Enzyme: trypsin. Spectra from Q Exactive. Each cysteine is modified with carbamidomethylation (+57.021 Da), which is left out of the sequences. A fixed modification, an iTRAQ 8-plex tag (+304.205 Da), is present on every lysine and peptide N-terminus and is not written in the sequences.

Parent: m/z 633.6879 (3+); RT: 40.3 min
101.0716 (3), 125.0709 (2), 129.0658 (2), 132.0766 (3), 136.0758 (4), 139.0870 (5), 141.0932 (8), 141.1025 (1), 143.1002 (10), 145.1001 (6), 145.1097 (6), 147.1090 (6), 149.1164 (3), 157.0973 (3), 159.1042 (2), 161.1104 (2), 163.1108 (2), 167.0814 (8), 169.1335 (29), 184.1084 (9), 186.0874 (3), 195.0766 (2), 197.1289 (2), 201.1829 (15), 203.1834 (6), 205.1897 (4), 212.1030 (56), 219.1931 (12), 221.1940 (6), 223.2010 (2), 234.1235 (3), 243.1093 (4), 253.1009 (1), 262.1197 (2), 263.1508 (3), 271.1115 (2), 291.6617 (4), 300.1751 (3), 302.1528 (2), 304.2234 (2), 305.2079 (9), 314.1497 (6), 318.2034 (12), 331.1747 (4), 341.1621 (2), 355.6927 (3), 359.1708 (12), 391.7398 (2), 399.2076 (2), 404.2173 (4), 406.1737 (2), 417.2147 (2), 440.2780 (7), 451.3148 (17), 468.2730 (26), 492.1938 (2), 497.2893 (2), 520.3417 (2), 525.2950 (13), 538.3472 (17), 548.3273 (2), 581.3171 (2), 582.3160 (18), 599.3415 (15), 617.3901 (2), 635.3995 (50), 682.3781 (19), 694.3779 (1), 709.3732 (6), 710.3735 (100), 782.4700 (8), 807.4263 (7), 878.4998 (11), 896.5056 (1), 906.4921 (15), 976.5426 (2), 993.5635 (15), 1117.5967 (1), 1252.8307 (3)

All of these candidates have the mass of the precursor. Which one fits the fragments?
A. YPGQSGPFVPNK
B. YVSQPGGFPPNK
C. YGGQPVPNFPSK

C; YGGQPVPNFPSK. b and y ions that find a matching peak: 2 for A, 2 for B and 16 for C.

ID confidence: 99%
Ions assigned:
- 451.3148: y1+
- 538.3472: y2+
- 635.3995: y3+
- 318.2034: y3++
- 782.4700: y4+
- 391.7398: y4++
- 896.5056: y5+
- 993.5635: y6+
- 497.2893: y6++
- 468.2730: b1+
- 525.2950: b2+
- 582.3160: b3+
- 710.3735: b4+
- 807.4263: b5+
- 906.4921: b6+
- 1117.5967: b8+
- 520.3417: y2-H2O+
- 617.3901: y3-H2O+
- 878.4998: y5-H2O+
- 976.5426: y6-NH3+
- 440.2780: a1+
- 682.3781: a4+
- 169.1335: PV-CO internal
- 184.1084: PN-CO internal
- 186.0874: GQ internal
- 197.1289: PV internal
- 212.1030: PN internal
- 234.1235: NF-CO internal
- 243.1093: GGQ internal
- 262.1197: NF internal
- 359.1708: PNF internal
- 101.0716: imm Q
- 136.0758: imm Y